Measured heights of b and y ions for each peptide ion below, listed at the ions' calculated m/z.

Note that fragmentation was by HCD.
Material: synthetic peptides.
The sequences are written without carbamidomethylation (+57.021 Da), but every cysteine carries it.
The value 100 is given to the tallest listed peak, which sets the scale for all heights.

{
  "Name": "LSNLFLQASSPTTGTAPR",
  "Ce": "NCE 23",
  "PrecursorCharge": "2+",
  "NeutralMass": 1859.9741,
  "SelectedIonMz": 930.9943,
  "mz_values": [272.172, 315.166, 343.209, 428.250, 444.257, 501.278, 575.319, 602.326, 688.403, 703.373, 717.373, 773.915, 800.426, 816.461, 830.936, 887.458, 974.490, 1045.527, 1061.563, 1173.586, 1286.670, 1433.738, 1518.780, 1589.817],
  "intensity_values": [31, 17, 19, 21, 2, 14, 38, 7, 31, 5, 2, 2, 90, 29, 5, 83, 100, 79, 12, 62, 38, 17, 2, 5],
  "ion": ["y2", "b3", "y3", "b4", "y4", "y5", "b5", "y6", "b6", "y7", "y14++", "y15++", "y8", "b7", "y16++", "y9", "y10", "y11", "b10", "y12", "y13", "y14", "b15", "b16"]
}

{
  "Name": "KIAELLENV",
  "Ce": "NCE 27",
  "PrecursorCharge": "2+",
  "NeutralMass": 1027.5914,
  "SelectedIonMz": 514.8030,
  "mz_values": [118.086, 232.129, 242.186, 313.223, 334.721, 361.172, 399.242, 442.266, 456.263, 474.256, 555.350, 587.340, 668.434, 797.477, 911.520],
  "intensity_values": [30, 63, 5, 10, 6, 12, 8, 20, 4, 8, 66, 3, 99, 100, 55],
  "ion": ["y1", "y2", "b2", "b3", "b6++", "y3", "b7++", "b4", "b8++", "y4", "b5", "y5", "b6", "b7", "b8"]
}

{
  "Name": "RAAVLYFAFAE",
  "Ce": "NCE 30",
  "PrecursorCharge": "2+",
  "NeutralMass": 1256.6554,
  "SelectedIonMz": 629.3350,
  "mz_values": [148.060, 219.098, 337.703, 366.166, 398.251, 411.237, 437.203, 446.756, 511.335, 520.290, 674.398, 821.467, 892.504, 1039.572, 1110.609],
  "intensity_values": [26, 37, 6, 9, 3, 31, 2, 20, 13, 1, 40, 36, 100, 33, 8],
  "ion": ["y1", "y2", "b6++", "y3", "b4", "b7++", "y4", "b8++", "b5", "b9++", "b6", "b7", "b8", "b9", "b10"]
}

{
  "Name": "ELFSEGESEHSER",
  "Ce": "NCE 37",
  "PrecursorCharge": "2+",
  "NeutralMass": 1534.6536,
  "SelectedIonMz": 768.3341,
  "mz_values": [175.119, 243.134, 304.162, 372.667, 390.202, 391.194, 465.699, 528.253, 530.221, 573.737, 647.271, 657.295, 744.327, 873.370, 930.391, 1059.434, 1146.466, 1293.534],
  "intensity_values": [22, 52, 6, 4, 5, 24, 12, 41, 8, 13, 9, 13, 48, 19, 100, 39, 82, 32],
  "ion": ["y1", "b2", "y2", "y6++", "b3", "y3", "y8++", "y4", "y9++", "y10++", "y11++", "y5", "y6", "y7", "y8", "y9", "y10", "y11"]
}

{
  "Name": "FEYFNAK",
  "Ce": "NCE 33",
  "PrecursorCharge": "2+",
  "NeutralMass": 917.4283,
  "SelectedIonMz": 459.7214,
  "mz_values": [147.113, 218.150, 277.118, 321.666, 332.193, 440.182, 479.261, 642.325, 771.367],
  "intensity_values": [22, 40, 44, 1, 74, 7, 55, 100, 38],
  "ion": ["y1", "y2", "b2", "y5++", "y3", "b3", "y4", "y5", "y6"]
}

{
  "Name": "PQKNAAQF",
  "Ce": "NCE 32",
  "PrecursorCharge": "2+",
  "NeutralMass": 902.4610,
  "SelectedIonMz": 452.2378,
  "mz_values": [166.086, 226.119, 270.150, 294.145, 305.669, 354.214, 369.698, 468.257, 539.294, 610.331, 678.357, 738.389, 806.416],
  "intensity_values": [100, 56, 10, 20, 27, 16, 10, 19, 31, 49, 34, 15, 16],
  "ion": ["y1", "b2", "b5++", "y2", "b6++", "b3", "b7++", "b4", "b5", "b6", "y6", "b7", "y7"]
}

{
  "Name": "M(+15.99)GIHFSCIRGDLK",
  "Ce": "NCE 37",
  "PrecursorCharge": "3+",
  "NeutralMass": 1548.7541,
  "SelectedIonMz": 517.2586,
  "mz_values": [147.113, 205.064, 260.197, 318.148, 431.234, 432.245, 455.207, 474.750, 548.284, 559.765, 602.276, 616.814, 645.790, 673.356, 689.308, 701.430, 701.867, 702.332, 849.338, 861.461, 948.493, 1095.562],
  "intensity_values": [76, 31, 100, 34, 1, 4, 12, 9, 21, 2, 12, 39, 53, 2, 51, 3, 4, 3, 1, 5, 26, 20],
  "ion": ["y1", "b2", "y2", "b3", "y7++", "y4", "b4", "y8++", "y9++", "b9++", "b5", "y10++", "b11++", "y11++", "b6", "y6", "y12++", "b12++", "b7", "y7", "y8", "y9"]
}

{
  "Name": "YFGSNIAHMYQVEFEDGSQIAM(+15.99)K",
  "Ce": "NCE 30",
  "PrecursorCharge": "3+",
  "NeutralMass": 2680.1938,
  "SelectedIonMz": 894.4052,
  "mz_values": [147.113, 294.148, 311.139, 365.185, 368.160, 455.193, 478.269, 511.232, 569.235, 592.763, 606.328, 656.793, 682.320, 685.319, 693.360, 706.327, 750.381, 770.848, 865.408, 890.416, 964.930, 994.451, 1021.456, 1141.519, 1184.519, 1186.038, 1270.562, 1312.578, 1369.630, 1411.646, 1540.689],
  "intensity_values": [26, 60, 59, 100, 15, 4, 38, 6, 5, 7, 14, 41, 13, 4, 27, 14, 70, 6, 95, 25, 7, 73, 42, 79, 38, 34, 46, 54, 17, 23, 24],
  "ion": ["y1", "y2", "b2", "y3", "b3", "b4", "y4", "b9++", "b5", "b10++", "y5", "b11++", "b6", "y12++", "y6", "b12++", "y7", "b13++", "y8", "b8", "y16++", "y9", "b9", "y10", "b10", "y21++", "y11", "b11", "y12", "b12", "b13"]
}

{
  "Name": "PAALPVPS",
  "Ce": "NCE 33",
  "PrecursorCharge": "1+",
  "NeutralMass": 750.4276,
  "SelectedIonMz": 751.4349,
  "mz_values": [169.097, 203.103, 240.134, 302.171, 353.218, 399.224, 450.271, 512.308, 549.340, 646.392],
  "intensity_values": [12, 100, 87, 3, 49, 17, 32, 4, 27, 2],
  "ion": ["b2", "y2", "b3", "y3", "b4", "y4", "b5", "y5", "b6", "b7"]
}

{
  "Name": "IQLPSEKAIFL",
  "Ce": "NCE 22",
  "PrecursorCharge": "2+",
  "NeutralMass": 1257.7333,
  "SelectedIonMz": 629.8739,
  "mz_values": [132.102, 242.150, 279.170, 355.234, 392.254, 434.250, 452.761, 490.792, 509.303, 564.327, 573.332, 591.386, 668.361, 807.461, 867.493, 904.514, 980.578, 1017.598, 1127.646],
  "intensity_values": [4, 100, 42, 64, 1, 3, 3, 6, 17, 21, 5, 1, 2, 2, 4, 71, 28, 34, 4],
  "ion": ["y1", "b2", "y2", "b3", "y3", "b8++", "y8++", "b9++", "y9++", "b10++", "y10++", "y5", "b6", "y7", "b8", "y8", "b9", "y9", "b10"]
}

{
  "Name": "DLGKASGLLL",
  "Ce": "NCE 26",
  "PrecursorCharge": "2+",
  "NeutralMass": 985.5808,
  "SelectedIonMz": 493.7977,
  "mz_values": [132.102, 229.118, 245.186, 371.708, 428.250, 485.272, 572.304, 629.325, 701.456, 742.409, 758.477, 855.493],
  "intensity_values": [37, 9, 26, 3, 2, 2, 2, 9, 1, 100, 35, 44],
  "ion": ["y1", "b2", "y2", "b8++", "b9++", "b5", "b6", "b7", "y7", "b8", "y8", "b9"]
}

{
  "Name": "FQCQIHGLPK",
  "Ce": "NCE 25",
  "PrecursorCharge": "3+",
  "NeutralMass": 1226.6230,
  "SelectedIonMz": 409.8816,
  "mz_values": [147.113, 244.166, 276.134, 276.169, 332.711, 357.250, 396.740, 407.687, 414.271, 436.198, 476.755, 492.740, 540.785, 551.330, 564.224, 664.414, 792.473, 984.472],
  "intensity_values": [9, 43, 26, 5, 1, 2, 4, 1, 19, 3, 100, 3, 18, 19, 1, 13, 4, 4],
  "ion": ["y1", "y2", "b2", "y5++", "y6++", "y3", "y7++", "b6++", "y4", "b7++", "y8++", "b8++", "y9++", "y5", "b4", "y6", "y7", "b8"]
}

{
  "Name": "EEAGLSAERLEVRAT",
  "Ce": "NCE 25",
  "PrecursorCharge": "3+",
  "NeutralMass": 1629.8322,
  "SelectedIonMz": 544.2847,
  "mz_values": [259.092, 422.754, 446.272, 487.275, 522.793, 566.309, 575.315, 622.852, 651.362, 686.881, 751.402],
  "intensity_values": [5, 2, 2, 5, 18, 100, 1, 16, 42, 44, 2],
  "ion": ["b2", "y7++", "y4", "y8++", "y9++", "y10++", "y5", "y11++", "y12++", "y13++", "y14++"]
}

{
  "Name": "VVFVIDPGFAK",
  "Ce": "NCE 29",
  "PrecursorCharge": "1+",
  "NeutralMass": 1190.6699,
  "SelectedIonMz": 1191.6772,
  "mz_values": [199.144, 346.213, 365.218, 445.281, 519.293, 558.365, 634.320, 673.392, 747.404, 827.466, 846.472, 974.535, 993.540, 1045.572],
  "intensity_values": [2, 10, 1, 9, 100, 3, 12, 5, 6, 2, 3, 3, 4, 2],
  "ion": ["b2", "b3", "y3", "b4", "y5", "b5", "y6", "b6", "y7", "b8", "y8", "b9", "y9", "b10"]
}